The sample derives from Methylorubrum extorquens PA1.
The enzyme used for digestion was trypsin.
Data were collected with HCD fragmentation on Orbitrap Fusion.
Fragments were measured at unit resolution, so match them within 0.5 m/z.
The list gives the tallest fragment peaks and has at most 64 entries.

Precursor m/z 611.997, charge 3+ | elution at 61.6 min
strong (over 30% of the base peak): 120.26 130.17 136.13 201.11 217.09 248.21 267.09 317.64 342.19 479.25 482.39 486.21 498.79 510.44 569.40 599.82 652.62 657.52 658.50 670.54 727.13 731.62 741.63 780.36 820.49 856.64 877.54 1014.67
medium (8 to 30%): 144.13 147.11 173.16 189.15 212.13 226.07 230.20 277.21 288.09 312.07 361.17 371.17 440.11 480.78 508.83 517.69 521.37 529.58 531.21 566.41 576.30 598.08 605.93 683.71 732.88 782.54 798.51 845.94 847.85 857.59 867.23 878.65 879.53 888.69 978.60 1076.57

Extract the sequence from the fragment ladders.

A precursor at m/z 611.997 with charge 3+ means a neutral mass of 1832.969 Da.

Start at 19.018 (water plus a proton) and follow the y series from the C-terminus:
y1 147.11: +128.09 = K/Q
y2 248.21: +101.10 = T
y4 510.44: +262.23 = a gap that fits D + F, or D + M(+15.99), or M + M, or V + Y (order open)
y5 657.52: +147.08 = F
y6 820.49: +162.97 = Y
y7 877.54: +57.05 = G
y8 978.60: +101.06 = T
How far from the last y ion to MH+? 855.38 = a stretch of undetermined residues

b ladder (N-terminus first), start = proton (1.007):
b(n) 482.39: +481.38 = a stretch of undetermined residues
b(n) 569.40: +87.01 = S
b(n) 670.54: +101.14 = T
b(n) 741.63: +71.09 = A
b(n) 856.64: +115.01 = D
b(n) 1014.67: +158.03 = a gap that fits A + S, or G + T (order open)

Together the steps give [481.38 Da]STADTGYF[262.23 Da]T(K/Q), with each open stretch written as its mass.

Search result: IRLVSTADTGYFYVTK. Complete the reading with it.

IRLV accounts for the 481.38 gap (calc. 481.338).
YV accounts for the 262.23 gap (calc. 262.132).
Calculated mass 1832.967 Da; observed 1832.969 Da.

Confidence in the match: confident, 99%
Identified fragments:
120.26 immonium F
136.13 immonium Y
147.11 y1
230.20 y2-H2O
248.21 y2
479.25 b9++
482.39 b4
510.44 y4
569.40 b5
657.52 y5
670.54 b6
741.63 b7
820.49 y6
856.64 b8
857.59 b8 M+1
877.54 y7
878.65 y7 M+1
978.60 y8
1014.67 b10